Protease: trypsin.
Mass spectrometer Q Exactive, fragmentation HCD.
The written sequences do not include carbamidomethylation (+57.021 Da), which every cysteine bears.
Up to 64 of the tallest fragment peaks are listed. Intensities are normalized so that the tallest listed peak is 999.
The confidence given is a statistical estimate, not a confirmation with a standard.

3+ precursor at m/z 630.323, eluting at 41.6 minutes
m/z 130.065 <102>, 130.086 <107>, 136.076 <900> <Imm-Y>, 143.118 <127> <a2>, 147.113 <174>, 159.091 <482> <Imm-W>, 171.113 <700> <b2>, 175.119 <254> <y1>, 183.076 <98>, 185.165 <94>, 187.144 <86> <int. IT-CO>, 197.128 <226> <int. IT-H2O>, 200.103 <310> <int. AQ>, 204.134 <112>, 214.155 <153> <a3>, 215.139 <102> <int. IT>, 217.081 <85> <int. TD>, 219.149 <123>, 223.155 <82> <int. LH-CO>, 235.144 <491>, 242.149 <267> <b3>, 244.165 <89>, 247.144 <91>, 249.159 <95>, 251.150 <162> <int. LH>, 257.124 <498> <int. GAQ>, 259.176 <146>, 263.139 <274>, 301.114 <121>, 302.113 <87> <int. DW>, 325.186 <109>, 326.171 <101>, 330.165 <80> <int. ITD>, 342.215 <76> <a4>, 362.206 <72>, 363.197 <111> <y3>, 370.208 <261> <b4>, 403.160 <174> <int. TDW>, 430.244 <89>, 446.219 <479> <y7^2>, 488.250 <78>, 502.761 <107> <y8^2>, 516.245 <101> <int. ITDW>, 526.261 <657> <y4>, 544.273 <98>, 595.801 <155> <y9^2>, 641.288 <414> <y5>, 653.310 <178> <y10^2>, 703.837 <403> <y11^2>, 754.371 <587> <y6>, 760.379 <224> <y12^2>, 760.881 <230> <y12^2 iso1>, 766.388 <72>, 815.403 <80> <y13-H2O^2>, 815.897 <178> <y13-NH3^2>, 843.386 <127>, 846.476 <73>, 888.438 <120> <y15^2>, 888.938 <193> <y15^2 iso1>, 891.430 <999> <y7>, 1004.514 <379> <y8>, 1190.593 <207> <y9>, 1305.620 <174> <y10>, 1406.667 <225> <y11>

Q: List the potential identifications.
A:
1) IGAQITDWLHLDYSTR (99%)